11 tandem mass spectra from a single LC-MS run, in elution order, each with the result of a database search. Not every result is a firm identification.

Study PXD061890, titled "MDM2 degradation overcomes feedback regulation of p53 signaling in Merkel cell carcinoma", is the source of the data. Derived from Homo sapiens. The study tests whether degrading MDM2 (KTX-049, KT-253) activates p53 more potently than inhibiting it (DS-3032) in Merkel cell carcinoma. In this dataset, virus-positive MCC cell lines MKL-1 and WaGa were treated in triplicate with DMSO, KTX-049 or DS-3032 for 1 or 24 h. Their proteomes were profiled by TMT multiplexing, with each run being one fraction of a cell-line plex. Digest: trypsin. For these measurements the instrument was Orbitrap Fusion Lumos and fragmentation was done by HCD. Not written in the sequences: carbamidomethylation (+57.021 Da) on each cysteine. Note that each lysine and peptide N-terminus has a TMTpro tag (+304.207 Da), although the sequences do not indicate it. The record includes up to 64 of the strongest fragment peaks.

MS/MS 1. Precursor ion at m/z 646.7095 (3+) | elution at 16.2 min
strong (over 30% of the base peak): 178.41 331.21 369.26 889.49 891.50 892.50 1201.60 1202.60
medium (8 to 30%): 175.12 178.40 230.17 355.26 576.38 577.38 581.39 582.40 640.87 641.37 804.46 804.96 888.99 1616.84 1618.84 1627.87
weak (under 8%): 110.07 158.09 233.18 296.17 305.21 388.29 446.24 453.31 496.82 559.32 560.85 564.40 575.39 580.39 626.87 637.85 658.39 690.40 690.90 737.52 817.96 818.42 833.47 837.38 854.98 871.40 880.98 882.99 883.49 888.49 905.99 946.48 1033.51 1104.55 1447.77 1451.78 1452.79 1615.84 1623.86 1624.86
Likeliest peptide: KPASQCVLDGVR (0.99)
Mass error: +2.7 ppm; Backbone bonds with an ion: 10 of 11; Species: Homo sapiens; Observed mass: 1937.107 Da; Order not fixed by the main ion series: G10-V11
Peak assignments:
y1-NH3: 158.09
y1: 175.12
intact tag: 305.21
y3: 331.21
b1++: 369.26
y4: 446.24
b3++: 453.31
b4++: 496.82
y5: 559.32
b5++: 560.85
b6++: 640.87
b6++ 13C: 641.37
y6: 658.39
b7++: 690.40
b7++ 13C: 690.90
b1: 737.52
b9++: 804.46
b9++ 13C: 804.96
y7: 818.42
y8: 946.48
y9: 1033.51
y10: 1104.55
y11: 1201.60
y11 13C: 1202.60

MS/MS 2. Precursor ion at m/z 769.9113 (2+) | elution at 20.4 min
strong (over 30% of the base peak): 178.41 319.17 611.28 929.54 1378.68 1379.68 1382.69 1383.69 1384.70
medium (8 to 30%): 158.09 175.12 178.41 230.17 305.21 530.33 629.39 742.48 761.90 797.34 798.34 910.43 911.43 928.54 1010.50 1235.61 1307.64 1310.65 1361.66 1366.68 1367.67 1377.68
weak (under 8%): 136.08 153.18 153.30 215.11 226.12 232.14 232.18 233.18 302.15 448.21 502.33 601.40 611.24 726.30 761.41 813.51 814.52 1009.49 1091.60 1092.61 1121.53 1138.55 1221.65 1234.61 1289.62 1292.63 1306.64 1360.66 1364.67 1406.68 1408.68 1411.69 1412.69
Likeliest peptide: not identified
Observed mass: 1537.808 Da

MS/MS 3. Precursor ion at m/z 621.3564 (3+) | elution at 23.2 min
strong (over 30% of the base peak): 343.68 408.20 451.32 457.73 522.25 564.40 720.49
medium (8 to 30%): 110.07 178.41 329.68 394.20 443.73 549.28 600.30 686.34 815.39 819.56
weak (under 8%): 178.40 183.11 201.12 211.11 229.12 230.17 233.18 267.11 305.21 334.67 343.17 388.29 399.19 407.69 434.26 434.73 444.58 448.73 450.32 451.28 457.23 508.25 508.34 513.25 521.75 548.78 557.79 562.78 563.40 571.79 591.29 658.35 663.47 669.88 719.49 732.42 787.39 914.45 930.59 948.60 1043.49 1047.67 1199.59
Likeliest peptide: EDHEVEVGVLK (0.99)
Mass error: +1.7 ppm; Backbone bonds with an ion: 10 of 10; Species: Homo sapiens; Observed mass: 1861.047 Da; Order not fixed by the main ion series: none
Peak assignments:
Imm-H: 110.07
internal-EV-CO: 201.12
internal-EV-H2O: 211.11
internal-EV: 229.12
internal-HE: 267.11
intact tag: 305.21
b3-H2O++: 334.67
b3++: 343.68
b4-H2O++: 399.19
b4++: 408.20
b1: 434.26
b5-H2O++: 448.73
y1: 451.32
internal-EVEV: 457.23
b5++: 457.73
b6-H2O++: 513.25
b6++: 522.25
b2: 549.28
b7-H2O++: 562.78
y2: 564.40
b7++: 571.79
b8-H2O++: 591.29
b8++: 600.30
a3: 658.35
y3: 663.47
b3: 686.34
y4: 720.49
a4: 787.39
b4: 815.39
y5: 819.56
b5: 914.45
y6-H2O: 930.59
y6: 948.60
b6: 1043.49
y7: 1047.67
b8: 1199.59

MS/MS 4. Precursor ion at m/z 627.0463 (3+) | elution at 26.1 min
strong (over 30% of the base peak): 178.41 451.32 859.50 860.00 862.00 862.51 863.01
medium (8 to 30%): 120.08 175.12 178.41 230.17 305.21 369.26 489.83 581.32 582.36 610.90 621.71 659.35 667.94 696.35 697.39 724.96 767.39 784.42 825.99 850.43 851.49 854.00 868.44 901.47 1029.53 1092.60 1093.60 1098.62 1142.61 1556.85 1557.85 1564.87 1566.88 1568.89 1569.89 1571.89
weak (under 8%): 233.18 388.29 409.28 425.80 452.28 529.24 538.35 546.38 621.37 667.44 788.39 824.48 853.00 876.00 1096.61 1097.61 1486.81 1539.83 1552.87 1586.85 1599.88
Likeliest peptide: KLQLELNQER (0.90)
Mass error: -0.7 ppm; Backbone bonds with an ion: 7 of 9; Species: Homo sapiens; Observed mass: 1878.117 Da; Order not fixed by the main ion series: N7-E9
Peak assignments:
y1: 175.12
intact tag: 305.21
b1++: 369.26
b2++: 425.80
b3++: 489.83
y4-NH3: 529.24
b4++: 546.38
b5++: 610.90
prec-NH3+++: 621.37
prec-NH3+++ 13C: 621.71
y5: 659.35
b6++: 667.44
b6++ 13C: 667.94
y6: 788.39
y7: 901.47
y8: 1029.53
y9: 1142.61

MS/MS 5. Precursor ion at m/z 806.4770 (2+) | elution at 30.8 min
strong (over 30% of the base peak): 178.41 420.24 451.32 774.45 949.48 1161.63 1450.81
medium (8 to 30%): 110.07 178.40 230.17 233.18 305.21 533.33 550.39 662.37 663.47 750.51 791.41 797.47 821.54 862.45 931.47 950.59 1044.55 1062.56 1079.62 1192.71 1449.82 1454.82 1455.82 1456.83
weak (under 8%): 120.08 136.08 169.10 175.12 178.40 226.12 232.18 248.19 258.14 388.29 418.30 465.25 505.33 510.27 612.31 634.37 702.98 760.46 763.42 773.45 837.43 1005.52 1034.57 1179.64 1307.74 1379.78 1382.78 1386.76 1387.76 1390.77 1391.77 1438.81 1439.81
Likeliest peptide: DIEEASLVK (0.99)
Mass error: +1.1 ppm; Backbone bonds with an ion: 8 of 8; Species: Homo sapiens; Observed mass: 1610.939 Da; Order not fixed by the main ion series: none
Peak assignments:
intact tag: 305.21
b1: 420.24
y1: 451.32
a2: 505.33
b2: 533.33
y2: 550.39
a3: 634.37
b3: 662.37
y3: 663.47
y4: 750.51
a4: 763.42
b4: 791.41
prec-H2O++: 797.47
y5: 821.54
b5: 862.45
b6-H2O: 931.47
b6: 949.48
y6: 950.59
a7: 1034.57
b7-H2O: 1044.55
b7: 1062.56
y7: 1079.62
b8: 1161.63
y8: 1192.71

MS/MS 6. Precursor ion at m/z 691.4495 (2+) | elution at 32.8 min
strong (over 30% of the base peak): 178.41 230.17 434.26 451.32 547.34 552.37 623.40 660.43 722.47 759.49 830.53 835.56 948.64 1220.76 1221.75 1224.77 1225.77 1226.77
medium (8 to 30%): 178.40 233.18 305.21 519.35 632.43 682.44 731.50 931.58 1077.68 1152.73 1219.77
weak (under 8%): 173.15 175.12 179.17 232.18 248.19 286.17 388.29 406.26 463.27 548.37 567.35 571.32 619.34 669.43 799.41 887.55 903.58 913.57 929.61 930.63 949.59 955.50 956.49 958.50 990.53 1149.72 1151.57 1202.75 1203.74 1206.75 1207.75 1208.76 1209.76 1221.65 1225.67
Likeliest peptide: ELLVATK (0.99)
Mass error: +0.5 ppm; Backbone bonds with an ion: 6 of 6; Species: Homo sapiens; Observed mass: 1380.884 Da; Order not fixed by the main ion series: none
Peak assignments:
intact tag: 305.21
a1: 406.26
b1: 434.26
y1: 451.32
a2: 519.35
b2: 547.34
y2: 552.37
y3: 623.40
a3: 632.43
b3: 660.43
prec-H2O++: 682.44
y4: 722.47
a4: 731.50
b4: 759.49
b5: 830.53
y5: 835.56
a6: 903.58
b6-H2O: 913.57
y6-H2O: 930.63
b6: 931.58
y6: 948.64

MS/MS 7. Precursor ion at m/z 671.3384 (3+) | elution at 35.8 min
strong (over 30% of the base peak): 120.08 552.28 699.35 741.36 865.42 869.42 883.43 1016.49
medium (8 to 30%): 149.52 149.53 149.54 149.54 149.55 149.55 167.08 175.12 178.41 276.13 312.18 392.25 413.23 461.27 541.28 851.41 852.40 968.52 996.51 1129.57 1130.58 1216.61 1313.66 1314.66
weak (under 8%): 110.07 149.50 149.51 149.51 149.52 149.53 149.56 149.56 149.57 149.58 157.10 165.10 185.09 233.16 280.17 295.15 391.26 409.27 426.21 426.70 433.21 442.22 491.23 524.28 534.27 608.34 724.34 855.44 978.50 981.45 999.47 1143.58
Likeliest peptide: SCFPSLFQAEQTHR (0.99)
Mass error: +1.4 ppm; Backbone bonds with an ion: 12 of 13; Species: Homo sapiens; Observed mass: 2010.993 Da; Order not fixed by the main ion series: A9-E10
Peak assignments:
Imm-H: 110.07
Imm-F: 120.08
internal-PS-CO: 157.10
internal-PS-H2O: 167.08
y1: 175.12
internal-PS: 185.09
internal-FQ: 276.13
y2-NH3: 295.15
y2: 312.18
b1: 392.25
y3: 413.23
y7-H2O++: 426.21
y7-NH3++: 426.70
a2: 524.28
b2-H2O: 534.27
y4: 541.28
b2: 552.28
b3: 699.35
y6-NH3: 724.34
y6: 741.36
y7-H2O: 851.41
y7-NH3: 852.40
a5: 855.44
b5-H2O: 865.42
y7: 869.42
b5: 883.43
a6: 968.52
b6-H2O: 978.50
b6: 996.51
y8-NH3: 999.47
y8: 1016.49
y9: 1129.57
y9 13C: 1130.58
b7: 1143.58
y10: 1216.61
y11: 1313.66
y11 13C: 1314.66

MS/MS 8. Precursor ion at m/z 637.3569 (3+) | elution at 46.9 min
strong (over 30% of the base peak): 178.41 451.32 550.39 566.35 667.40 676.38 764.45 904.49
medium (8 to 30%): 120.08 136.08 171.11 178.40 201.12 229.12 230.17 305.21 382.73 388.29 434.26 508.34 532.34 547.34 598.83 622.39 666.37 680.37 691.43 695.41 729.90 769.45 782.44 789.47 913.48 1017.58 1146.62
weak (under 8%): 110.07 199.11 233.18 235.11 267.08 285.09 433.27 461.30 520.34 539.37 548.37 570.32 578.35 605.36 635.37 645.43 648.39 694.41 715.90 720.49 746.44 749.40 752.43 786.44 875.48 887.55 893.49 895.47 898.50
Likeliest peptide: EIEIDIEPTDK (0.99)
Mass error: -2.7 ppm; Backbone bonds with an ion: 10 of 10; Species: Homo sapiens; Observed mass: 1909.049 Da; Order not fixed by the main ion series: none
Peak assignments:
internal-PT-CO: 171.11
internal-PT: 199.11
internal-ID-CO: 201.12
internal-ID: 229.12
intact tag: 305.21
y4++: 382.73
b1: 434.26
y1: 451.32
b2: 547.34
y2: 566.35
a3: 648.39
y3: 667.40
b3: 676.38
y10-H2O++: 729.90
y4-H2O: 746.44
y4: 764.45
b4: 789.47
y5-H2O: 875.48
y5: 893.49
b5: 904.49
b6: 1017.58
b7: 1146.62

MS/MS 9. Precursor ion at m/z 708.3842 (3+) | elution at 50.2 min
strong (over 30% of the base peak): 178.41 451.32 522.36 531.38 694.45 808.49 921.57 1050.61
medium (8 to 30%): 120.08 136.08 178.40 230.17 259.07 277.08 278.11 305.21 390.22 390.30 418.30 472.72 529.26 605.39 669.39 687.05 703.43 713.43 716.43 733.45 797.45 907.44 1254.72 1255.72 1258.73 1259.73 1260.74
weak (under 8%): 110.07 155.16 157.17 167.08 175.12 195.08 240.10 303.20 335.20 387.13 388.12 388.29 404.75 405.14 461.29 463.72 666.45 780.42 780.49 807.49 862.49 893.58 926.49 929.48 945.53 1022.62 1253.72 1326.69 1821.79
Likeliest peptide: LLYNLEM[Oxidation]EQM[Oxidation]AK (0.99)
Mass error: +0.4 ppm; Backbone bonds with an ion: 11 of 11; Observed mass: 2122.131 Da; Order not fixed by the main ion series: none
Peak assignments:
Imm-Y: 136.08
internal-EM[Oxidation]-H2O: 259.07
internal-EM[Oxidation]: 277.08
internal-YN: 278.11
y3-CH4SO++: 303.20
intact tag: 305.21
y3++: 335.20
internal-M[Oxidation]EQ-H2O: 387.13
a1: 390.30
internal-M[Oxidation]EQ: 405.14
b1: 418.30
y1: 451.32
y2: 522.36
b2: 531.38
y3-CH4SO: 605.39
a3: 666.45
y3: 669.39
prec-CH4SO+++: 687.05
b3: 694.45
y4-CH4SO: 733.45
y4-NH3: 780.42
a4: 780.49
y4: 797.45
b4: 808.49
y5-CH4SO: 862.49
a5: 893.58
b5: 921.57
y5: 926.49
a6: 1022.62
b6: 1050.61
b8: 1326.69

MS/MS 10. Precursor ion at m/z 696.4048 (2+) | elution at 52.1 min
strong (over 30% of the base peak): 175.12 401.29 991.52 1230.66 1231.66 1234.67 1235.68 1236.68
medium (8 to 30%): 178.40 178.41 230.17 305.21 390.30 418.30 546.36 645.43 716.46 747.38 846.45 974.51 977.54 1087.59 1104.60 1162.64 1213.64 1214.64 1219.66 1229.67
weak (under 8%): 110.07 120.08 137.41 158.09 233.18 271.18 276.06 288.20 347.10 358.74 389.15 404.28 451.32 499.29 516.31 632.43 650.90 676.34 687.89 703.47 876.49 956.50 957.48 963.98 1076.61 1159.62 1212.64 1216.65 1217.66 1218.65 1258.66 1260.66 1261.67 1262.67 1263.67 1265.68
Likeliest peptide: LQVACDLLR (0.99)
Mass error: +1.7 ppm; Backbone bonds with an ion: 8 of 8; Species: Homo sapiens; Observed mass: 1390.795 Da; Order not fixed by the main ion series: none
Peak assignments:
y1-NH3: 158.09
y1: 175.12
y2-NH3: 271.18
y2: 288.20
intact tag: 305.21
internal-ACD: 347.10
internal-CDL: 389.15
a1: 390.30
y3: 401.29
b1: 418.30
y4-NH3: 499.29
y4: 516.31
b2: 546.36
b3: 645.43
y5: 676.34
prec-NH3++: 687.89
b4: 716.46
y6: 747.38
y7: 846.45
b5: 876.49
y8-H2O: 956.50
y8-NH3: 957.48
y8: 974.51
b6: 991.52
a7: 1076.61
b7: 1104.60

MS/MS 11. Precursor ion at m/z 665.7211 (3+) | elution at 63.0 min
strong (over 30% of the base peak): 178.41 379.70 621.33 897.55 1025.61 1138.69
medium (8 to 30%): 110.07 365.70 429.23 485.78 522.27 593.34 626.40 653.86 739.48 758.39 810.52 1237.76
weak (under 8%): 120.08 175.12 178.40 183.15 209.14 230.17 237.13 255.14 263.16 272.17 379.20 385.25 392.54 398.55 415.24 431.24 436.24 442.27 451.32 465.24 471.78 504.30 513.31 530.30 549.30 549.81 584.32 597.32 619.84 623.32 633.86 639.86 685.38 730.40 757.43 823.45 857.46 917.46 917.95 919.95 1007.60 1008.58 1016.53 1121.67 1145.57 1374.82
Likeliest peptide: CGVHVLQSALLQLPR (0.99)
Mass error: -0.3 ppm; Backbone bonds with an ion: 14 of 14; Species: Homo sapiens; Observed mass: 1994.141 Da; Order not fixed by the main ion series: none
Peak assignments:
Imm-H: 110.07
y1: 175.12
internal-VH-CO: 209.14
internal-VH: 237.13
y2-NH3: 255.14
y2: 272.17
b4++: 379.70
y3: 385.25
b5++: 429.23
b1: 465.24
b6++: 485.78
y9-H2O++: 504.30
y4: 513.31
b2: 522.27
b7++: 549.81
b8-H2O++: 584.32
a3: 593.34
b9-H2O++: 619.84
b3: 621.33
y5: 626.40
b10++: 685.38
a4: 730.40
y6: 739.48
b4: 758.39
y7: 810.52
b5: 857.46
y8: 897.55
y9-H2O: 1007.60
y9-NH3: 1008.58
y9: 1025.61
y10-NH3: 1121.67
y10: 1138.69
y11: 1237.76
y12: 1374.82